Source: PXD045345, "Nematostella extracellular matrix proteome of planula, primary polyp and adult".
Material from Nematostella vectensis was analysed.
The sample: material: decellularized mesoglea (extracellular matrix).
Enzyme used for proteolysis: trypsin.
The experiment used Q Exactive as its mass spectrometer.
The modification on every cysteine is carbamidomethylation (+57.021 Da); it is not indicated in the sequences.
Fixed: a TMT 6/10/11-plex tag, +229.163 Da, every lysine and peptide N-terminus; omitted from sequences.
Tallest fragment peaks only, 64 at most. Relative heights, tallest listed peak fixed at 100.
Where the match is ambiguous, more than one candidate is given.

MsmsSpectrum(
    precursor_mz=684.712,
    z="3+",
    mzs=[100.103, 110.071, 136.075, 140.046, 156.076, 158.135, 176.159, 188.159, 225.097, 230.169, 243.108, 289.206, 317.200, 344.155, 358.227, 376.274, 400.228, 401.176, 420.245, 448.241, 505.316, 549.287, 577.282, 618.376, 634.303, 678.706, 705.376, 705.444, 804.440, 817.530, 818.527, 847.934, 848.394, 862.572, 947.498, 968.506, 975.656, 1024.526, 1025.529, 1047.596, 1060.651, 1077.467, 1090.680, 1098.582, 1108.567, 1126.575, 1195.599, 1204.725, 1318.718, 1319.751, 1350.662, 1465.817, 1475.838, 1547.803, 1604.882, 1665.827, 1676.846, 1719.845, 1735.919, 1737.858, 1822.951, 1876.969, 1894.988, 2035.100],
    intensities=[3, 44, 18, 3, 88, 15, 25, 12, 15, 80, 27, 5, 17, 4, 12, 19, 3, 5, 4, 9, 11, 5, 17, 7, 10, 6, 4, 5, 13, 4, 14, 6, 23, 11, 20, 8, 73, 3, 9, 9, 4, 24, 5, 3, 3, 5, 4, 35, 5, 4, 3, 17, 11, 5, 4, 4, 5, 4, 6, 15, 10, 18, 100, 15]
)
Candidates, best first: {"SMEGVDNDLKEK": "99%"}
PTMs: only the fixed ones
Monoisotopic mass: 2051.1177 Da
Backbone bonds with an ion: 11 of 11
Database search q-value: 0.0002
Order not shown by the fragments: none
Explained peaks:
m/z 230.169: intact tag
m/z 289.206: a1+
m/z 317.200: b1+
m/z 376.274: y1+
m/z 420.245: a2+
m/z 448.241: b2+
m/z 505.316: y2+
m/z 549.287: a3+
m/z 577.282: b3+
m/z 634.303: b4+
m/z 678.706: prec-H2O+++
m/z 848.394: b6+
m/z 862.572: y3+
m/z 975.656: y4+
m/z 1077.467: b8+
m/z 1090.680: y5+
m/z 1204.725: y6+
m/z 1319.751: y7+
m/z 1475.838: y9+
m/z 1547.803: b10+
m/z 1604.882: y10+
m/z 1676.846: b11+
m/z 1735.919: y11+